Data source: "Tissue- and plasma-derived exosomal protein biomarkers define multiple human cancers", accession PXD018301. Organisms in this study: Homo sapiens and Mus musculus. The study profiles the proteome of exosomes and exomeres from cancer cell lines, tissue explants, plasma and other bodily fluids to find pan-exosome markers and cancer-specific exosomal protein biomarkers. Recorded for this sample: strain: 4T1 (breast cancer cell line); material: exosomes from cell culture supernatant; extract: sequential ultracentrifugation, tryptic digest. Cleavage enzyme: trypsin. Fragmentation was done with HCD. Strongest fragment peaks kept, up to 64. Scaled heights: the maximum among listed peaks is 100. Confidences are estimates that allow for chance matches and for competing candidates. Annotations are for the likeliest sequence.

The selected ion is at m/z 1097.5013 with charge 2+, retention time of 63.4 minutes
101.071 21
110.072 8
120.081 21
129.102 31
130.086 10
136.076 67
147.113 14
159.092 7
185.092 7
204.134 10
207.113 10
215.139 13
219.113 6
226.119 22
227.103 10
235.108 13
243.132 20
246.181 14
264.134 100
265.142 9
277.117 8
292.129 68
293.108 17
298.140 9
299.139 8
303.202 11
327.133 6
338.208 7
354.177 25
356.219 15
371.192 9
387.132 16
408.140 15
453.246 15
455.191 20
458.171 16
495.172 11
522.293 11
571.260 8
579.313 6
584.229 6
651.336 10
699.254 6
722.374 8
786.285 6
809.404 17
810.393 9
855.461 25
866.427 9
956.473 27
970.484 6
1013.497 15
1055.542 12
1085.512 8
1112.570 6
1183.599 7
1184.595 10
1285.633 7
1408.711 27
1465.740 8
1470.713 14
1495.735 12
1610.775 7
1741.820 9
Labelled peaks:
147.113: y1 +K
246.181: y2 +V
522.293: y4 +FE
651.336: y5 +E
722.374: y6 +A
809.404: y7 +S
956.473: y8 +F
1055.542: y9 +V
1183.599: y10 +Q
1408.711: y12 +PQ
1495.735: y13 +S
1610.775: y14 +D
292.129: b2 +[Carbamidomethyl]-AY
455.191: b3 +Y
129.102: y1-18
130.086: y1-17
101.071: a1
264.134: a2
185.092: int. SP
207.113: int. FS-28
226.119: int. PQ
235.108: int. FS
277.117: int. EF
299.139: int. YY-28
327.133: int. YY
354.177: int. PQQ
408.140: int. YED
453.246: int. PQQV
495.172: int. YEDS
120.081: imm. F
136.076: imm. Y
1184.595: y10 isotope
Likeliest peptide: [Carbamidomethyl]-AYYEDSPQQVFSAEFEVK (confidence 0.65) or something else (confidence 0.35)
Precursor neutral mass: 2192.988 Da